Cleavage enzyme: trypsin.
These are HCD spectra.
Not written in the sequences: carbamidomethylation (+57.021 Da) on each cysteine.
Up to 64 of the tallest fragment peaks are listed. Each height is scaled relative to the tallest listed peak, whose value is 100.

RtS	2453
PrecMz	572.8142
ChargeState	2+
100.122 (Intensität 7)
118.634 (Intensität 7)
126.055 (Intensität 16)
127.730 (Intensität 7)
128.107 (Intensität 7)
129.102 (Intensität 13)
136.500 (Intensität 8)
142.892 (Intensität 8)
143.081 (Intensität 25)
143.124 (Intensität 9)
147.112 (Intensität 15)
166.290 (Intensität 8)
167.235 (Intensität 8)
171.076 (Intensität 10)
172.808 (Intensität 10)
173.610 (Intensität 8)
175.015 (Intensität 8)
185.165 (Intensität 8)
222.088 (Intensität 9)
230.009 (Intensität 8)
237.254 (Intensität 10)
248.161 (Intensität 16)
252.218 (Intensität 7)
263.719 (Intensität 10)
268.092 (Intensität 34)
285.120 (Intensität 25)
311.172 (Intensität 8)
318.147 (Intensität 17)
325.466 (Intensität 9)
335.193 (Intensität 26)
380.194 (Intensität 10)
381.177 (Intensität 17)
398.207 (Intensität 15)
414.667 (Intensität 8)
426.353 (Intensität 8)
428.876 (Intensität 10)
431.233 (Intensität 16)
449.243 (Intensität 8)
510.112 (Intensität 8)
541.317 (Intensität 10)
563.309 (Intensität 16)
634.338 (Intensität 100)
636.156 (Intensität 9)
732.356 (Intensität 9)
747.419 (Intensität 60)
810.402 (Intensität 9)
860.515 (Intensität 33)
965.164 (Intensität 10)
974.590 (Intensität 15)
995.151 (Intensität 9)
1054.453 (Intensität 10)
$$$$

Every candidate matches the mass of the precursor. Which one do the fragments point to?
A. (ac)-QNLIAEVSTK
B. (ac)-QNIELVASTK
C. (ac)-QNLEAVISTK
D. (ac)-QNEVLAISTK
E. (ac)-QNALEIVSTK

A, namely (ac)-QNLIAEVSTK. Matched fragment ions of the b and y series: 10 for A, 8 for B, 8 for C, 6 for D and 6 for E.

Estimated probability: 99%
Assignments: 147.112: y1, 248.161: y2, 335.193: y3, 563.309: y5, 634.338: y6, 747.419: y7, 860.515: y8, 171.076: b1, 285.120: b2, 398.207: b3, 129.102: y1-H2O, 268.092: b2-NH3, 380.194: b3-H2O, 381.177: b3-NH3, 143.081: a1